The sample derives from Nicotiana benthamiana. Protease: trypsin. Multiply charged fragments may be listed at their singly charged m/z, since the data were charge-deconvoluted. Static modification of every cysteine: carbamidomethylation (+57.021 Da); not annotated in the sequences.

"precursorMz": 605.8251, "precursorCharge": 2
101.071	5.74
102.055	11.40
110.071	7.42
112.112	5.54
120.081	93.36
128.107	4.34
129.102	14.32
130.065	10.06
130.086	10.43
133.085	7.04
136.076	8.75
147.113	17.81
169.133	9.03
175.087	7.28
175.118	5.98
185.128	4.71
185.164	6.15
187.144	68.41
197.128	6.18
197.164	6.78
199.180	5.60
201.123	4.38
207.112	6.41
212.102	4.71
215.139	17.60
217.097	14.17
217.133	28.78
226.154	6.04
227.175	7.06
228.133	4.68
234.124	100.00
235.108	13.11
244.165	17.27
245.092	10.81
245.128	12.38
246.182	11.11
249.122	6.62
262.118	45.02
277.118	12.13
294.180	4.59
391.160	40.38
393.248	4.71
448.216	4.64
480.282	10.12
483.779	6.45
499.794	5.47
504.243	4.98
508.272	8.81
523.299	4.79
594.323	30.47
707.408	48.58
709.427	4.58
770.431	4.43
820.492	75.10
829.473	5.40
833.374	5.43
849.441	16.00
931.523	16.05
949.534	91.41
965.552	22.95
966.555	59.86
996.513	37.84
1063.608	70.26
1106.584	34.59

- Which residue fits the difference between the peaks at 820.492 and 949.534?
  gap=129.042; residue=glutamate (E); residue mass=129.043

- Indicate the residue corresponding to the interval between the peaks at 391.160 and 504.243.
  The step is 113.083; leucine or isoleucine (L/I) has residue mass 113.084 and matches it.

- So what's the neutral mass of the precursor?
  From (m/z − 1.00728) × 2 we get 1209.636 Da.

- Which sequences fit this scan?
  {"NFELINSFVK": "secure"}

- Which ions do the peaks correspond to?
  102.055 immonium E
120.081 immonium F
129.102 y1-18
130.086 y1-17
147.113 y1
199.180 internal LI-28
207.112 internal SF-28
217.097 internal SF-18
227.175 internal LI
228.133 internal IN
234.124 a2
235.108 internal SF
245.092 b2-17
246.182 y2
249.122 internal FE-28
262.118 b2
277.118 internal FE
391.160 b3
393.248 y3
448.216 internal NSFV
480.282 y4
504.243 b4
594.323 y5
707.408 y6
820.492 y7
931.523 y8-18
949.534 y8

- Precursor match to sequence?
  -3.1 ppm, based on a calculated m/z of 605.8270.